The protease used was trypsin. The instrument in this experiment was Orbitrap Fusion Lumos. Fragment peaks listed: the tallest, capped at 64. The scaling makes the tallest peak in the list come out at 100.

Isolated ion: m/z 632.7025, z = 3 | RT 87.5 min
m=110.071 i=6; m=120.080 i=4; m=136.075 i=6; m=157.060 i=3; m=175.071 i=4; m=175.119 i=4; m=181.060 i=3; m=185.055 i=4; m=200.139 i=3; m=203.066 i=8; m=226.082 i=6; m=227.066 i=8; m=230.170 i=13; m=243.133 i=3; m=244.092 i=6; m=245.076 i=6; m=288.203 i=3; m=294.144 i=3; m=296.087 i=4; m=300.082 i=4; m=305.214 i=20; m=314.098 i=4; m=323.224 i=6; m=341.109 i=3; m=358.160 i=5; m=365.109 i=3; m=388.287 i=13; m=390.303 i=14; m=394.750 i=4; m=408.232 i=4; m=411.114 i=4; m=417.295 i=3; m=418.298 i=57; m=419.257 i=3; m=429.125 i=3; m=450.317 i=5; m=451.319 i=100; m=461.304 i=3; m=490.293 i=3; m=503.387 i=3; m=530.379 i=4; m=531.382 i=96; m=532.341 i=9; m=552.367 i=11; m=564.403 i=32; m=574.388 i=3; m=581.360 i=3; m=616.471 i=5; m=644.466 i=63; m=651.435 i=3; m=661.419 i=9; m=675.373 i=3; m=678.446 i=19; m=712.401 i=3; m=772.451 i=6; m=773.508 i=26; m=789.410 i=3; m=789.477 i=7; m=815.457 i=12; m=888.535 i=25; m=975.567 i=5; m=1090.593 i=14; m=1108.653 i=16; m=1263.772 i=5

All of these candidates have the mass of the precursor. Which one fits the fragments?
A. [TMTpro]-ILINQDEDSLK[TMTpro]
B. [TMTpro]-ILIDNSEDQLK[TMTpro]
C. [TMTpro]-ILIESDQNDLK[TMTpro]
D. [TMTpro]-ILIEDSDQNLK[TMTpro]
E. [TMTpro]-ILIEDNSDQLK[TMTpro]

D - [TMTpro]-ILIEDSDQNLK[TMTpro].

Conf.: 0.99
Peak annotations: 175.071: internal DS-28, 185.055: internal DS-18, 203.066: internal DS, 227.066: internal ED-18, 243.133: internal IE, 244.092: internal DQ, 245.076: internal ED, 305.214: whole tag, 358.160: internal IED, 390.303: a_1, 418.298: b_1, 451.319: y_1, 503.387: a_2, 531.382: b_2, 564.403: y_2, 616.471: a_3, 644.466: b_3, 661.419: y_3-17, 678.446: y_3, 773.508: b_4, 789.477: y_4-17, 888.535: b_5, 975.567: b_6, 1090.593: b_7